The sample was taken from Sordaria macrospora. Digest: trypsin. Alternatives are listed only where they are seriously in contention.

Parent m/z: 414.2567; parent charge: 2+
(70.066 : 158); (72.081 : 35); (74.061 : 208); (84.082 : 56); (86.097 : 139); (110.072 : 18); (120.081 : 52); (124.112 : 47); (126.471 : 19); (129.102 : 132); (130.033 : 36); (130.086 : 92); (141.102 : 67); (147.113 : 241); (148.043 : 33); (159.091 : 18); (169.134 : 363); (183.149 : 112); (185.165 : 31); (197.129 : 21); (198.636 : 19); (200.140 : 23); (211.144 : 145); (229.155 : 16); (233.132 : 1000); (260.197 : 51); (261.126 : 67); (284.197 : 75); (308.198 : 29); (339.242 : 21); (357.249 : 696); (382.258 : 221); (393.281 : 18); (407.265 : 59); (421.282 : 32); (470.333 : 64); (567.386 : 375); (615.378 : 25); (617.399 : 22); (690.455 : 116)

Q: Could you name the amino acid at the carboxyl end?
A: Lysine [K].

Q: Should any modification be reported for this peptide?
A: Yes. Reportable: oxidation on M1.

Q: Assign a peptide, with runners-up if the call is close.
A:
1. M[+15.9949]LPLPLK (confidence 99%)

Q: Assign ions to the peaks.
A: 233.13 [a2]; 357.25 [y3]; 567.39 [y5]; 147.11 [y1]; 382.26 [prec-CH4SO++]; 70.07 [immonium P]; 211.14 [internal LP]; 86.10 [immonium L/I]; 129.10 [y1-H2O]; 183.15 [internal LP-CO]; 130.09 [y1-NH3]; 284.20 [y5++]; 261.13 [b2]; 470.33 [y4]; 407.27 [b4-CH4SO]; 84.08 [immonium K-NH3]; 260.20 [y2]; 421.28 [internal LPLP]; 308.20 [internal PLP]; 617.40 [b6-CH4SO]; 197.13 [b2-CH4SO]; 339.24 [y3-H2O]

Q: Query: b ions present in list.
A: b2.